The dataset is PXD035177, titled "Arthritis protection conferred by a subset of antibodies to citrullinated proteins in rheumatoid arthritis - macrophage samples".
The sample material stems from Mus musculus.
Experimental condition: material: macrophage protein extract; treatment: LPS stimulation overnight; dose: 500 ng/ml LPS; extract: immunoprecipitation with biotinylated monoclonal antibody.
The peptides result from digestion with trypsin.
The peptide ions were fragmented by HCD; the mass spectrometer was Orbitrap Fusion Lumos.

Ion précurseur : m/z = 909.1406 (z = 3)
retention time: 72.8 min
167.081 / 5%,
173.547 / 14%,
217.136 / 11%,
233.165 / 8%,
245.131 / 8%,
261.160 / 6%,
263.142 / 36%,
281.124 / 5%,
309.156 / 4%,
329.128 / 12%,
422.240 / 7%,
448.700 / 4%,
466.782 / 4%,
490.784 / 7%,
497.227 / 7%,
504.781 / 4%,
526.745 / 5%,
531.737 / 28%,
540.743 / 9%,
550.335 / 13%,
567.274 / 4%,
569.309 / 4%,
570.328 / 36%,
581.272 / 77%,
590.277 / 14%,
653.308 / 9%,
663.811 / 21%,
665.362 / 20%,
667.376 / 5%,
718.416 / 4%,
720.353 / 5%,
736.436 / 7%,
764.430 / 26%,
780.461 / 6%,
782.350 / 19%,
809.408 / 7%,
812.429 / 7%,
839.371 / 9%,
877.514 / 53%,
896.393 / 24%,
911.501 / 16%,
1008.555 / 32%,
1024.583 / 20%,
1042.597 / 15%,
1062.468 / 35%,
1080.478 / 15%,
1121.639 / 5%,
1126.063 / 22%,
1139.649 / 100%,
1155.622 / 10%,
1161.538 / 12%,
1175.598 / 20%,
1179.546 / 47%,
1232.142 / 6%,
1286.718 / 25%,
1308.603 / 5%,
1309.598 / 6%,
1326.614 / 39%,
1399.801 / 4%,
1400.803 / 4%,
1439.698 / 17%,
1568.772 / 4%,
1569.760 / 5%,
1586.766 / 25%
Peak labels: y(2) +MI (263.142), y(6) (718.416), y(9) +PNI (1042.597), y(10) +P (1139.649), y(10)^2 (570.328), y(11) +F (1286.718), y(12) +I (1399.801), b(3) +C[Carbamidomethyl]PA (329.128), b(6) +PNL (653.308), b(7) +E (782.350), b(8) +G (839.371), b(9) +G (896.393), b(11) +PS (1080.478), b(12) +V (1179.546), b(13) +F (1326.614), b(14) +I (1439.698), b(15) +F (1586.766), b(21)^2 (1126.063), b(22)^2 +V (1175.598), b(23)^2 +L (1232.142), y(2)-18 (245.131), y(9)-18 (1024.583), y(10)-18 (1121.639), b(11)-18 (1062.468), b(12)-18 (1161.538), b(13)-18 (1308.603), b(13)-17 (1309.598), internal FI-28 (233.165), internal FI (261.160), internal PPN (309.156), internal PPNI (422.240), internal PPNIK (550.335), internal PPNIKD (665.362), internal PNIKDV (667.376), y(12) M+1 (1400.803)
Potential peptides:
- C[Carbamidomethyl]PAPNLEGGPSVFIFPPNIKDVLMI	0.65
- PC[Carbamidomethyl]APNLEGGPSVFIFPPNIKDVLMI	0.35
Neutral mass: 2724.400 Da